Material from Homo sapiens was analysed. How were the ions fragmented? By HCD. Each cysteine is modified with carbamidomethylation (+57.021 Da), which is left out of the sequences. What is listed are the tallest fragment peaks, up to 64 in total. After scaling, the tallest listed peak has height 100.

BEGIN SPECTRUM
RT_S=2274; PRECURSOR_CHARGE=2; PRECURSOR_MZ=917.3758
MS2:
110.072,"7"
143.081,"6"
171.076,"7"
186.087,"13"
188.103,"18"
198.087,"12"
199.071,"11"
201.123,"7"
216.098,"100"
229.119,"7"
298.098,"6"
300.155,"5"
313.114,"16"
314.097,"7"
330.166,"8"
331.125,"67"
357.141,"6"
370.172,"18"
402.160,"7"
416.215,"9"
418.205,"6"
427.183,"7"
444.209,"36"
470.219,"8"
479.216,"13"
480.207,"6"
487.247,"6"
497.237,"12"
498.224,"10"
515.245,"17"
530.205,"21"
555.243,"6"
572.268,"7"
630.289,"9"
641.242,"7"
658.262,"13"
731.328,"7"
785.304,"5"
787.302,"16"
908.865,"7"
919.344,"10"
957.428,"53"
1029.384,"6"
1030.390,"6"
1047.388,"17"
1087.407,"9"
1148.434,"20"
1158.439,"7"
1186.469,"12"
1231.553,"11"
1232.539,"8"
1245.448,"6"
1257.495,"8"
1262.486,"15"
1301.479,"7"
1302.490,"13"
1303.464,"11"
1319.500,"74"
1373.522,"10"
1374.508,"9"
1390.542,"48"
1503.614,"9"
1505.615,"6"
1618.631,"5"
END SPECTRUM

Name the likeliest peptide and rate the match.
NTDLAGNTEMEQCHVD (99%)

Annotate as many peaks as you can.
370.172 (y3); 530.205 (y4); 658.262 (y5); 787.302 (y6); 1047.388 (y8); 1148.434 (y9); 1262.486 (y10); 1319.500 (y11); 1390.542 (y12); 1503.614 (y13); 216.098 (b2); 331.125 (b3); 444.209 (b4); 515.245 (b5); 572.268 (b6); 1029.384 (y8-H2O); 1245.448 (y10-NH3); 1301.479 (y11-H2O); 1373.522 (y12-NH3); 198.087 (b2-H2O); 199.071 (b2-NH3); 313.114 (b3-H2O); 314.097 (b3-NH3); 427.183 (b4-NH3); 497.237 (b5-H2O); 498.224 (b5-NH3); 555.243 (b6-NH3); 188.103 (a2); 416.215 (a4); 487.247 (a5); 908.865 (precursor-NH3²⁺); 201.123 (internal DL-CO); 229.119 (internal DL); 298.098 (internal CH); 300.155 (internal DLA); 330.166 (internal TDL); 402.160 (internal GNTE); 110.072 (immonium H); 1030.390 (y8-H2O M+1)
Probably mixed in: ANTPDSDITEKTEDSSVPETPDNER [z=3] - 186.087 (b2); 418.205 (y3); 630.289 (y5); 731.328 (y6); 957.428 (y8)